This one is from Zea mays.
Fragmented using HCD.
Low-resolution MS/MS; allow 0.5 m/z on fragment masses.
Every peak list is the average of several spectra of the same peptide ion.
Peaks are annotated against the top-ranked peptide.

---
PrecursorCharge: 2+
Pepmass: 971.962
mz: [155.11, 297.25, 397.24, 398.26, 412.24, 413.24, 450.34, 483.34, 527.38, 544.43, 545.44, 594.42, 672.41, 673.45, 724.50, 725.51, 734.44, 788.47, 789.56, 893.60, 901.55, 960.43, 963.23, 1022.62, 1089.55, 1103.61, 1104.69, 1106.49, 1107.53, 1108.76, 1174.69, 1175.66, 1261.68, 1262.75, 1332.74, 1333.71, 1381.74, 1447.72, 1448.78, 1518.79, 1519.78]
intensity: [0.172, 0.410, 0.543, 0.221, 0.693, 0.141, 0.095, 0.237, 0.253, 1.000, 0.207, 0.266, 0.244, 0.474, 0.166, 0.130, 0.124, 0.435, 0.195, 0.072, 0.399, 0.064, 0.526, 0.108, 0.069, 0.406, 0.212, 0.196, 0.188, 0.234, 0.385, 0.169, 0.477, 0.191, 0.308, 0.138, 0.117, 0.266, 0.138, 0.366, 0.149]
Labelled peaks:
y(5): 544.43
y(6): 673.45
y(7): 788.47
y(8): 901.55
y(10): 1103.61
y(11): 1174.69
y(12): 1261.68
y(13): 1332.74
y(14): 1447.72
y(14)^2: 724.50
y(15): 1518.79
b(3): 297.25
y(5)-NH3: 527.38
b(6)-NH3: 594.42
b(14)-H2O: 1381.74
a(4): 397.24
precursor-H2O^2: 963.23
y(5) 13C: 545.44
y(7) 13C: 789.56
y(10) 13C: 1104.69
y(11) 13C: 1175.66
y(12) 13C: 1262.75
y(13) 13C: 1333.71
y(14) 13C: 1448.78
y(15) 13C: 1519.78
Call: QAPQADASAMAIDEPSNVK
Chance of being right: 0.99
Lower-ranked matches: none close
Explained intensity: 73%
Bond coverage: 11 of 18
Source protein: Probable histone deacetylase 19 (P56521)
Organism: Zea mays